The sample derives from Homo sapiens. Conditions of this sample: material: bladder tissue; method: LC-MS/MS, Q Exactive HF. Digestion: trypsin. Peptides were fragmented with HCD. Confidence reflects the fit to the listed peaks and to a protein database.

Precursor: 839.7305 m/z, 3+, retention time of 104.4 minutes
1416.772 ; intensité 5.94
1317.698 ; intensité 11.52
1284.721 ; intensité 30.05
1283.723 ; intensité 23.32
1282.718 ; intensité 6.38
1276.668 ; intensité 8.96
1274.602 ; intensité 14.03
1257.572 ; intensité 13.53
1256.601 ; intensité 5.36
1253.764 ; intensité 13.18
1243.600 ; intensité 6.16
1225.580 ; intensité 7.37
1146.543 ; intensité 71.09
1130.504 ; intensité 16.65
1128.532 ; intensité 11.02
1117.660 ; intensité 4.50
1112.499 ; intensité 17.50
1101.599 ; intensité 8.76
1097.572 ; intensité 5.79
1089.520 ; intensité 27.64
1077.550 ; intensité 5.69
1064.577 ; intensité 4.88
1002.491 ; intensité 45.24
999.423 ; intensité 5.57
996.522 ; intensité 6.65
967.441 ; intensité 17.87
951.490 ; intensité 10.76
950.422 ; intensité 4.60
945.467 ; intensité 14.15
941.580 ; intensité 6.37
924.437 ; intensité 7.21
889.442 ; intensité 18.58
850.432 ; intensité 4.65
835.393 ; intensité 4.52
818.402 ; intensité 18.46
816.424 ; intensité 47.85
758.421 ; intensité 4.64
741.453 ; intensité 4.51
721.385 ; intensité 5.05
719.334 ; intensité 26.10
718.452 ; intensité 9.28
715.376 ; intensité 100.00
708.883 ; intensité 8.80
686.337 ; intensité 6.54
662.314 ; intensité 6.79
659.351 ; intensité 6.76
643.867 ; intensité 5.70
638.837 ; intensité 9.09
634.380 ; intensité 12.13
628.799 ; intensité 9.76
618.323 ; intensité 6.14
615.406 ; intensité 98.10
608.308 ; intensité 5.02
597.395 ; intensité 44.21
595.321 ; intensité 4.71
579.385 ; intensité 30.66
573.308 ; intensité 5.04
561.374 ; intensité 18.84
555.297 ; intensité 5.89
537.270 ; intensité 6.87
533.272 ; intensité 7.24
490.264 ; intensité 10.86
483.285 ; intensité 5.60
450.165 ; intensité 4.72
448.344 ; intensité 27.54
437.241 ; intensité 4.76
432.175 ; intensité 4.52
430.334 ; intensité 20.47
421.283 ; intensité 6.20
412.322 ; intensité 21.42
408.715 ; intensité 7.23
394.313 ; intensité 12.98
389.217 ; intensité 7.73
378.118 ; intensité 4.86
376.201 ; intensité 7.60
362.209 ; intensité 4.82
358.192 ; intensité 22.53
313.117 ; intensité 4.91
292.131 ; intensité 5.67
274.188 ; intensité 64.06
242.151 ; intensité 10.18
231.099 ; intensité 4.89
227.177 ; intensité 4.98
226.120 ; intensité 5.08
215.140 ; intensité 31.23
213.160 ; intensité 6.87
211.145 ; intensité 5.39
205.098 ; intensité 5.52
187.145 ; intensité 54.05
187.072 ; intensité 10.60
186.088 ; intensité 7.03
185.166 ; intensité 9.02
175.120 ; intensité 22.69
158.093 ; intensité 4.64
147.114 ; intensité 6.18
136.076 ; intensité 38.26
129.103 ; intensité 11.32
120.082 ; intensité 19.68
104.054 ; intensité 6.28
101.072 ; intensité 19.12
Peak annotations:
y6: 715.38
y11: 1146.54
y2: 274.19
y7: 816.42
y9: 1002.49
Imm-Y: 136.08
y10: 1089.52
y1: 175.12
y6++: 358.19
Imm-F: 120.08
Imm-Q: 101.07
b8: 967.44
b9-H2O: 1112.50
b9: 1130.50
y8: 945.47
y12: 1274.60
y12-NH3: 1257.57
y11-H2O: 1128.53
y4: 490.26
internal GE: 187.07
internal LQ: 242.15
y12-H2O++: 628.80
y3: 389.22
b10-H2O: 1225.58
y7++: 408.72
internal QG: 186.09
Imm-M: 104.05
b10: 1243.60
y5: 618.32
internal FG: 205.10
y12-H2O: 1256.60
internal PQ: 226.12
b5-NH3: 573.31
internal ET: 231.10
internal MMD: 378.12
y1-NH3: 158.09
b7-NH3: 835.39
Best match: [+43.0058]-TLFGKMMDYLQGSGETPQTDVR
Confidence: medium
Also possible: TLFGK[+43.0058]MMDYLQGSGETPQTDVR (very low)
Too few site-determining ions to place the modification firmly.
Protein's organism: Homo sapiens
Measured neutral mass: 2516.170 Da